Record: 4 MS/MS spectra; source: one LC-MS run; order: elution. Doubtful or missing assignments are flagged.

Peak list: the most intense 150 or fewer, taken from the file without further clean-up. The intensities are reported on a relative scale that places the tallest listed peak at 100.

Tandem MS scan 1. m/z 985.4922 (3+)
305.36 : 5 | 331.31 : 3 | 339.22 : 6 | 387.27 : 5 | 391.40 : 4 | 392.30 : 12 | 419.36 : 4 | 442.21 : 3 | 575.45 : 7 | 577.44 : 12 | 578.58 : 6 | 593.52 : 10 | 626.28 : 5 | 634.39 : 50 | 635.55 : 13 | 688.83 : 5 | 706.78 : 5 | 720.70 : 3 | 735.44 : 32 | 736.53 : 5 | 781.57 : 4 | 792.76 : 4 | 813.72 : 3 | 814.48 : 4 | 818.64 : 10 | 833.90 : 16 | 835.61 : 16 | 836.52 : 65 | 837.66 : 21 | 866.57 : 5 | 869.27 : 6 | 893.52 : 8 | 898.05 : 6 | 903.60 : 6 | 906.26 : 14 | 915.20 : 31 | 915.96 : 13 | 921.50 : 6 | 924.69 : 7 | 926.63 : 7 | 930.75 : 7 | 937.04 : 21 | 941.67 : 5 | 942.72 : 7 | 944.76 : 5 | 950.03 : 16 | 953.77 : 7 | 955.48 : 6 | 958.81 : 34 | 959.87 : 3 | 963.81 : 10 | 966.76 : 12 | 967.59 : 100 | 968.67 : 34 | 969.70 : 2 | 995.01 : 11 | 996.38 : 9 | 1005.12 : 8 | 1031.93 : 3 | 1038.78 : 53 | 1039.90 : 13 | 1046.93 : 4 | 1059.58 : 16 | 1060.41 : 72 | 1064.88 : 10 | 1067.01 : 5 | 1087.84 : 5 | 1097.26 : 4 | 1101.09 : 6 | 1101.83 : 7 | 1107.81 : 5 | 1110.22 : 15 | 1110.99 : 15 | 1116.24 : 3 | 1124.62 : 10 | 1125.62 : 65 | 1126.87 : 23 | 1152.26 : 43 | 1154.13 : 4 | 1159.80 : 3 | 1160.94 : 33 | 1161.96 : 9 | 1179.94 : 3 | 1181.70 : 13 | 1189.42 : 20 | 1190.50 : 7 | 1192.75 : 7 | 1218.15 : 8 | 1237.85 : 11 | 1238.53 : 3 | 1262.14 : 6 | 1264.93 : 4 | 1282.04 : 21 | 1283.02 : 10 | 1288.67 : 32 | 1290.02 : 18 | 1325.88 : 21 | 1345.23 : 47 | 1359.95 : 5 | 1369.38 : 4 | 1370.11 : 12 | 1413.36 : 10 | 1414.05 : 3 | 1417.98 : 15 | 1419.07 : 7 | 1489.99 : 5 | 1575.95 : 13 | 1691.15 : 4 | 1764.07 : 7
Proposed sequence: unidentified

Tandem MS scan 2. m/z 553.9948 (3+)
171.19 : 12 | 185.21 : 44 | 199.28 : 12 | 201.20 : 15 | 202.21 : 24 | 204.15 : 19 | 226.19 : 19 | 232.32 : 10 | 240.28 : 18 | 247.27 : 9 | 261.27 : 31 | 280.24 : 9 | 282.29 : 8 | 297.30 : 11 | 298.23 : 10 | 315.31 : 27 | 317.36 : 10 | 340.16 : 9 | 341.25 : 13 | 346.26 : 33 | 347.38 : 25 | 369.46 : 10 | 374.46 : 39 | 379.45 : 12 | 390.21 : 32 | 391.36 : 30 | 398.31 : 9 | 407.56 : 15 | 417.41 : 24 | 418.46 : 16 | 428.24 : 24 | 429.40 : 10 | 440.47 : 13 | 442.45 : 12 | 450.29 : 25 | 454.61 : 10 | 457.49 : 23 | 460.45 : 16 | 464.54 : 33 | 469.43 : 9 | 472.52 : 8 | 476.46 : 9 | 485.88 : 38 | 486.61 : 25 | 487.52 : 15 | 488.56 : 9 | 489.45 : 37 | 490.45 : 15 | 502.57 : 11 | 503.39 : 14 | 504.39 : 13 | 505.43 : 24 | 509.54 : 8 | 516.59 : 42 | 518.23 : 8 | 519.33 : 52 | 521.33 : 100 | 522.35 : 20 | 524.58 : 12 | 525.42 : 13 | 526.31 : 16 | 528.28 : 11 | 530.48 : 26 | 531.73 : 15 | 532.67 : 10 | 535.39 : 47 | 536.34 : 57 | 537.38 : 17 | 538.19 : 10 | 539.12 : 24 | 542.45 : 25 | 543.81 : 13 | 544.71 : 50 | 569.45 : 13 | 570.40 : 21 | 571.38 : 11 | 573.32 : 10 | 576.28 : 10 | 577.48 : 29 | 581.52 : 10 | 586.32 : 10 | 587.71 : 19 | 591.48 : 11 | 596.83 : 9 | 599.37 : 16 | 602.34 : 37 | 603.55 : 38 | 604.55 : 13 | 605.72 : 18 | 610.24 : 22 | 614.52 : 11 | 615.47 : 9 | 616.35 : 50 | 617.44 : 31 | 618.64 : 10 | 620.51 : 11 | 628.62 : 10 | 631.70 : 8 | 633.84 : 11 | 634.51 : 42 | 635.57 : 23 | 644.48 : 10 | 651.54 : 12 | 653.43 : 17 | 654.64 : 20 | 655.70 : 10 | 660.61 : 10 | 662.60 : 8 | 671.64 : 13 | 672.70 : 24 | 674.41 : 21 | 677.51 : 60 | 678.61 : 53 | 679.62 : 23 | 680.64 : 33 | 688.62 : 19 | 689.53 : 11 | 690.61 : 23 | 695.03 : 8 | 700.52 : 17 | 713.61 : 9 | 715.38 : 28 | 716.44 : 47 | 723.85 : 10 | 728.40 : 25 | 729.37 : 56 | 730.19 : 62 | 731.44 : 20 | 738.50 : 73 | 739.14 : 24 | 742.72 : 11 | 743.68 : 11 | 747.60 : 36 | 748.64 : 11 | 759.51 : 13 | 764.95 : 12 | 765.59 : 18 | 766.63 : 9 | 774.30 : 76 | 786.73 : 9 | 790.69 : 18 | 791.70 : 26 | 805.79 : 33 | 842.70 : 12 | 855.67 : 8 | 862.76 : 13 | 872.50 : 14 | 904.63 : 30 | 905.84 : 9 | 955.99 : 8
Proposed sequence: LAEKEKVDLLFLGK(+57.02)
ID confidence: 65%
Competing matches: LAEKEK(+57.02)VDLLFLGK [5%]
Localization is not certain.
Peak labels under the best match: {"204.15": "y1", "261.27": "y2", "521.33": "y4", "634.51": "y5", "747.60": "y6", "738.50": "y12 2+", "774.30": "y13 2+", "516.59": "y13 3+", "185.21": "b2", "442.45": "b4", "457.49": "b8 2+", "570.40": "b10 2+", "700.52": "b12 2+", "472.52": "y8-H2O 2+", "374.46": "y3 or y6 2+", "522.35": "y4 M+1", "748.64": "y6 M+1"}

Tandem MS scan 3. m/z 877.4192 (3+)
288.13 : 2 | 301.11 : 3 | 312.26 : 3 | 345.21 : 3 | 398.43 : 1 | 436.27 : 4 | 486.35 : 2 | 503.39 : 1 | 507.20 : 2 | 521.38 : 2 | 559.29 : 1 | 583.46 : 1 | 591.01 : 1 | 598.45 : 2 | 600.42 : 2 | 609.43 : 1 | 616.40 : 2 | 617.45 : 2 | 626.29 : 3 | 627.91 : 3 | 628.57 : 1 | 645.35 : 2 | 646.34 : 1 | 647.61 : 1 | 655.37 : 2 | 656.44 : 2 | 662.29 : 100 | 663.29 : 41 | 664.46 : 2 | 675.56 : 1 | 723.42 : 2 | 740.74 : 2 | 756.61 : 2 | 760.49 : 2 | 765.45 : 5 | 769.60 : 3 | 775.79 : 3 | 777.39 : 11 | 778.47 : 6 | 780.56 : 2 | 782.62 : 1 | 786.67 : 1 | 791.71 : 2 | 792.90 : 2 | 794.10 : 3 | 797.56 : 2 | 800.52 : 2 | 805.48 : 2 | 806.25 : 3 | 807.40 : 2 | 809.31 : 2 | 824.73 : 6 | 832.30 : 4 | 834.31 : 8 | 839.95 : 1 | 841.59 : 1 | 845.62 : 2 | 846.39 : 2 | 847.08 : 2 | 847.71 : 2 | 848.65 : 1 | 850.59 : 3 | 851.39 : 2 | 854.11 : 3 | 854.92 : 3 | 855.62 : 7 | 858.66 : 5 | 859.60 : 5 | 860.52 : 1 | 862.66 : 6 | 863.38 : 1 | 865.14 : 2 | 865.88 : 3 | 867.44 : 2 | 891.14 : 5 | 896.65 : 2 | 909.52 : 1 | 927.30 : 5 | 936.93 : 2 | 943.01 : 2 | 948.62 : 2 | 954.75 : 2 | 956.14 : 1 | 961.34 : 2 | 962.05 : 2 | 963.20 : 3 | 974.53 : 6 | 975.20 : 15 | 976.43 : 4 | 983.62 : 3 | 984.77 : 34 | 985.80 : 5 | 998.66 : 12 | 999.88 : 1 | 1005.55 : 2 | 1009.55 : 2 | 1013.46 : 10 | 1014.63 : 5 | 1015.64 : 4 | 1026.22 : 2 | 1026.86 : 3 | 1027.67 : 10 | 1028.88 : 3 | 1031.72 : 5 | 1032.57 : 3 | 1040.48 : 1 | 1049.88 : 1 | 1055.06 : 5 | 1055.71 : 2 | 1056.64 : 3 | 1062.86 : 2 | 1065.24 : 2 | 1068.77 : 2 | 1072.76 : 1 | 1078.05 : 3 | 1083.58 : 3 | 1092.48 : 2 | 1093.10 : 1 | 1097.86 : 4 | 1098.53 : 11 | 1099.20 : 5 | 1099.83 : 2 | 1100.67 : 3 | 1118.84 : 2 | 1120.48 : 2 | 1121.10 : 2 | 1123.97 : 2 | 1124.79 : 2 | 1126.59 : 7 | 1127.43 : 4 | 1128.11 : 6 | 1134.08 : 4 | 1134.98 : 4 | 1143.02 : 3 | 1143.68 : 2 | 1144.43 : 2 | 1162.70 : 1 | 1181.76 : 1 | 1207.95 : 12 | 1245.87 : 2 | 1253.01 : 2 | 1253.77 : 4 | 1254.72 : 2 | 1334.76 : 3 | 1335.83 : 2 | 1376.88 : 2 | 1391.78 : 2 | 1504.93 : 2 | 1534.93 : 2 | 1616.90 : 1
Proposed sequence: no confident match

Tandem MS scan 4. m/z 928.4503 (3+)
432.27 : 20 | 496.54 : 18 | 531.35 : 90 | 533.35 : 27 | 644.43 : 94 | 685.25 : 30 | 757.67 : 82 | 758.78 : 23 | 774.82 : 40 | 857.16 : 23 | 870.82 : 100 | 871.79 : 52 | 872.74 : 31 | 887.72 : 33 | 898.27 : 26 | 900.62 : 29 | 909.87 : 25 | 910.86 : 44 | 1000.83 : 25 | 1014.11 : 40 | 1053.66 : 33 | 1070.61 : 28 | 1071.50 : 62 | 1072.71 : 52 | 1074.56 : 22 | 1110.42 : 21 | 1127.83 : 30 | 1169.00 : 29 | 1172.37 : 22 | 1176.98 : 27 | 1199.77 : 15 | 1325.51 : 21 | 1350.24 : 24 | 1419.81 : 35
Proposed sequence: DC(+57.02)VGPEVENAC(+57.02)AN(+0.98)PAAGTVILLENLR
ID confidence: 20%
Competing matches: DC(+57.02)VGPEVEN(+0.98)AC(+57.02)ANPAAGTVILLENLR [10%]
Localization is not certain.
Peak labels under the best match: {"531.35": "y4", "644.43": "y5", "757.67": "y6", "870.82": "y7", "1127.83": "y10", "857.16": "y16 2+", "1176.98": "y22 2+", "432.27": "b4", "1071.50": "b10", "1014.11": "y19 2+ or b20 2+", "1070.61": "b21 2+ or y9", "758.78": "y6 M+1", "871.79": "y7 M+1"}

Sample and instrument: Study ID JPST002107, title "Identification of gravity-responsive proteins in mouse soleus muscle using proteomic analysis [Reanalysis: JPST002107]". Origin (species): Mus musculus. The protein sample was treated with trypsin for digestion. These are CID spectra acquired on LTQ Orbitrap Elite. Fragment masses are of low resolution, good to about 0.5 m/z.